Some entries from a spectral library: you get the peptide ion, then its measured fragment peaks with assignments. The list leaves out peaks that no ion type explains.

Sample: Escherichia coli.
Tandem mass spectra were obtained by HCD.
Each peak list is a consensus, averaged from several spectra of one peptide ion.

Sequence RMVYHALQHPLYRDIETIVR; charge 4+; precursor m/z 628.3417
175.120 = 41 [y1]
379.695 = 34 [b6^2]
500.266 = 17 [b8^2]
550.284 = 31 [b4]
617.314 = 15 [b10^2]
687.342 = 14 [b5]
687.896 = 100 [y11^2]
755.400 = 57 [b12^2]
756.420 = 56 [y12^2]
758.391 = 13 [b6]
820.457 = 26 [y13^2]
876.994 = 26 [y14^2]
877.487 = 34 [y14^2 M+1]
912.513 = 21 [y15^2]
999.528 = 25 [b8]
Probability correct: 0.99

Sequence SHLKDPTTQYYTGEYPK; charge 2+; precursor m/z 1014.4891
110.071 = 14 [immonium H]
129.102 = 22 [y1-18]
136.075 = 12 [immonium Y]
147.114 = 15 [y1]
197.103 = 7 [a2]
207.087 = 4 [b2-18]
225.098 = 100 [b2]
226.154 = 9 [y2-18]
230.113 = 3 [internal TQ]
242.186 = 7 [internal LK]
244.165 = 44 [y2]
251.150 = 4 [internal HL]
288.118 = 3 [internal TGE]
320.171 = 8 [b3-18]
338.182 = 63 [b3]
357.212 = 6 [internal LKD]
407.228 = 14 [y3]
428.213 = 4 [internal PTTQ]
466.276 = 9 [b4]
563.292 = 20 [b5-18]
581.304 = 33 [b5]
593.292 = 8 [y5]
694.339 = 10 [y6]
857.401 = 8 [y7]
902.444 = 10 [y15^2]
1005.982 = 8 [precursor-17^2]
1008.510 = 4 [b9]
1020.465 = 7 [y8]
1171.572 = 5 [b10]
1249.568 = 5 [y10]
1334.634 = 4 [b11]
1447.670 = 49 [y12]
1562.700 = 25 [y13]
1690.794 = 15 [y14]
1784.811 = 12 [b15]
Probability correct: 0.99

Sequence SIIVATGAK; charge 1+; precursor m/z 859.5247
72.082 = 14 [immonium V]
86.097 = 71 [immonium L/I]
129.102 = 8 [y1-18]
147.113 = 11 [y1]
173.129 = 12 [a2]
201.123 = 58 [b2]
275.171 = 36 [y3]
314.207 = 100 [b3]
376.220 = 78 [y4]
413.275 = 36 [b4]
447.254 = 44 [y5]
484.312 = 11 [b5]
546.323 = 36 [y6]
Probability correct: 0.99

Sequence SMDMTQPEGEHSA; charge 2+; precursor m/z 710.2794
101.071 = 5 [immonium Q]
104.053 = 6 [immonium M]
110.072 = 15 [immonium H]
191.085 = 56 [a2]
212.103 = 4 [internal TQ-18]
219.080 = 42 [b2]
225.098 = 4 [internal HS]
230.113 = 10 [internal TQ]
233.095 = 4 [internal MT]
296.135 = 8 [y3-18]
314.146 = 30 [y3]
324.130 = 4 [internal GEH]
330.111 = 12 [internal DMT-18]
334.107 = 91 [b3]
348.122 = 6 [internal DMT]
413.166 = 6 [internal PEGE]
500.210 = 18 [y5]
548.184 = 7 [b5-18]
550.226 = 17 [internal PEGEH]
566.195 = 4 [b5]
629.251 = 4 [y6]
637.257 = 7 [internal PEGEHS]
676.242 = 4 [b6-18]
708.294 = 13 [y7-18]
726.305 = 100 [y7]
836.353 = 10 [y8-18]
837.339 = 19 [y8-17]
955.412 = 17 [y9]
1086.451 = 4 [y10]
1201.477 = 11 [y11]
Probability correct: 0.99